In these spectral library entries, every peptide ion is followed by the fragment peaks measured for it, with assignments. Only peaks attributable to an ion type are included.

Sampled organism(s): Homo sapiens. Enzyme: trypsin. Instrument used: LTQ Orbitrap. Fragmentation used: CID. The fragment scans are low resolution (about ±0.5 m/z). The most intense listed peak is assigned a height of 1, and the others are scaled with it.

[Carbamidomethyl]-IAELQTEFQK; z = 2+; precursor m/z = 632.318
242.21,1.00 [b(2)+]
343.34,0.19 [a(3)+]
422.33,0.19 [y(3)+]
551.34,0.34 [y(4)+]
595.32,0.17 [b(5)-NH3+]
652.50,0.96 [y(5)+]
695.41,0.11 [b(6)-H2O+]
713.54,0.20 [b(6)+]
824.59,0.10 [b(7)-H2O+]
1093.66,0.23 [y(9)+]
Estimated probability: 85%